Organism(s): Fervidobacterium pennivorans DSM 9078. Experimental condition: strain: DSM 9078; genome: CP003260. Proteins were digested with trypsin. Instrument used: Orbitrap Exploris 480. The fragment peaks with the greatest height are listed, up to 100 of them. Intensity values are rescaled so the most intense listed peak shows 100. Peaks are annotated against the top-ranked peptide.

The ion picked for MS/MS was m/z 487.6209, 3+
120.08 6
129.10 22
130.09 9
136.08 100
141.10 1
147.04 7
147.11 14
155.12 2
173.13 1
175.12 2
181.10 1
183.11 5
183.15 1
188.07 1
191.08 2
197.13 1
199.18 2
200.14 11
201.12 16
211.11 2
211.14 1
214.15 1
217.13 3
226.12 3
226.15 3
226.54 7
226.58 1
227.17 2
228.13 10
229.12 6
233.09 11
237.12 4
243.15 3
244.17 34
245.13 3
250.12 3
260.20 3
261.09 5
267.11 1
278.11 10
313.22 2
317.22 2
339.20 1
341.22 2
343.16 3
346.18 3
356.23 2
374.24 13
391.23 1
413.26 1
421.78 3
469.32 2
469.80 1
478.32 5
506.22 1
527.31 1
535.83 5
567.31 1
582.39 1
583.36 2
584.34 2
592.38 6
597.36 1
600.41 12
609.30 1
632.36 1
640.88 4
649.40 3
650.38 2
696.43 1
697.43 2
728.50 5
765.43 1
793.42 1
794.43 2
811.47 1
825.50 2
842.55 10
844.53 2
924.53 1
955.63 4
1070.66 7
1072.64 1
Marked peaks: 129.10 [y1-H2O], 130.09 [y1-NH3], 136.08 [imm(Y)], 147.11 [y1], 199.18 [internal LL-CO], 200.14 [internal NL-CO], 201.12 [internal LD-CO], 227.17 [internal LL], 228.13 [internal NL], 229.12 [internal LD], 243.15 [internal NK], 244.17 [y5²⁺], 250.12 [a2], 260.20 [y2], 261.09 [b2-NH3], 278.11 [b2], 317.22 [y3], 341.22 [internal LLGG], 343.16 [internal NLD], 356.23 [y4-H2O], 374.24 [y4], 413.26 [y8-NH3²⁺], 421.78 [y8²⁺], 469.32 [internal INKL], 469.80 [y9-NH3²⁺], 478.32 [y9²⁺], 527.31 [y10-NH3²⁺], 535.83 [y10²⁺], 592.38 [y11²⁺], 600.41 [y6], 640.88 [y12-NH3²⁺], 649.40 [y12²⁺], 728.50 [y7], 842.55 [y8], 955.63 [y9], 1070.66 [y10]
Peptide: YNLDINKLLGGLK (0.99)
Elemental formula: C67H113N17O19 | Explained intensity: 76% | Bond coverage: 12 of 12 | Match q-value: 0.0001 | Organism: Fervidobacterium pennivorans | Precursor neutral mass: 1459.841 Da | Order taken from the database: none